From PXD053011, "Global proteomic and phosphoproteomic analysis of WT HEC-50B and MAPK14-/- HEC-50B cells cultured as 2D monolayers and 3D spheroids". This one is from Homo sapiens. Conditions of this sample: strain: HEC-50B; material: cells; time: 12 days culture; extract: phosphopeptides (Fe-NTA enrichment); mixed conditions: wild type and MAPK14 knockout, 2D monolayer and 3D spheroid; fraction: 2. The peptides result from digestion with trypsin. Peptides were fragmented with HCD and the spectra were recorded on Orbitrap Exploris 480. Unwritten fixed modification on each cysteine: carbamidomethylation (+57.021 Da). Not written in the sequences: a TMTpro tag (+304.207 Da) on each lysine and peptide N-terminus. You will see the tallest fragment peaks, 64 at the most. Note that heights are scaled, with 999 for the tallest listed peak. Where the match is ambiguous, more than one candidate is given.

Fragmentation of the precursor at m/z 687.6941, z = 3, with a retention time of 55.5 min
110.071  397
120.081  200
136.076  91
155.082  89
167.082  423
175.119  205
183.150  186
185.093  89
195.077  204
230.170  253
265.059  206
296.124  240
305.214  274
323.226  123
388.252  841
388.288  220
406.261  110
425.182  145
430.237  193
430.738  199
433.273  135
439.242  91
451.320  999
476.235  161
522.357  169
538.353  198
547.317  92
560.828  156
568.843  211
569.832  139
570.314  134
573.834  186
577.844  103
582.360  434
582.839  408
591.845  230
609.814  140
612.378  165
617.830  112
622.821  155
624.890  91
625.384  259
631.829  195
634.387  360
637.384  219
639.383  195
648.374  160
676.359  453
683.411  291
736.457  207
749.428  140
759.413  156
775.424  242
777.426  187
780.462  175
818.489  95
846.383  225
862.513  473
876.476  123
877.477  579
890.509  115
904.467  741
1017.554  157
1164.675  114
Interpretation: QNEVEIPS[+79.9663]PTMK [0.99]
Mods: phosphorylation on S8; Monoisotopic mass: 2060.0510 Da; Backbone bonds with an ion: 10 of 11; Protein match: 3',5'-cyclic-AMP phosphodiesterase 4A (PDE4A, P27815); Residues: 295-306; Species: Homo sapiens; Measured neutral mass: 2060.060 Da
Peak annotations:
110.071  397 [n/a]
120.081  200 [n/a]
136.076  91 [n/a]
155.082  89 [n/a]
167.082  423 [n/a]
175.119  205 [n/a]
183.150  186 [n/a]
185.093  89 [n/a]
195.077  204 [n/a]
230.170  253 [n/a]
265.059  206 [n/a]
296.124  240 [n/a]
305.214  274 [whole tag]
323.226  123 [n/a]
388.252  841 [n/a]
388.288  220 [n/a]
406.261  110 [n/a]
425.182  145 [n/a]
430.237  193 [n/a]
430.738  199 [n/a]
433.273  135 [b_1]
439.242  91 [n/a]
451.320  999 [y_1]
476.235  161 [n/a]
522.357  169 [n/a]
538.353  198 [n/a]
547.317  92 [b_2]
560.828  156 [n/a]
568.843  211 [n/a]
569.832  139 [n/a]
570.314  134 [n/a]
573.834  186 [n/a]
577.844  103 [n/a]
582.360  434 [y_2]
582.839  408 [n/a]
591.845  230 [n/a]
609.814  140 [n/a]
612.378  165 [n/a]
617.830  112 [n/a]
622.821  155 [n/a]
624.890  91 [n/a]
625.384  259 [n/a]
631.829  195 [n/a]
634.387  360 [n/a]
637.384  219 [n/a]
639.383  195 [n/a]
648.374  160 [n/a]
676.359  453 [b_3]
683.411  291 [y_3]
736.457  207 [n/a]
749.428  140 [n/a]
759.413  156 [n/a]
775.424  242 [b_4]
777.426  187 [n/a]
780.462  175 [y_4]
818.489  95 [n/a]
846.383  225 [n/a]
862.513  473 [n/a]
876.476  123 [a_5]
877.477  579 [n/a]
890.509  115 [n/a]
904.467  741 [b_5]
1017.554  157 [b_6]
1164.675  114 [n/a]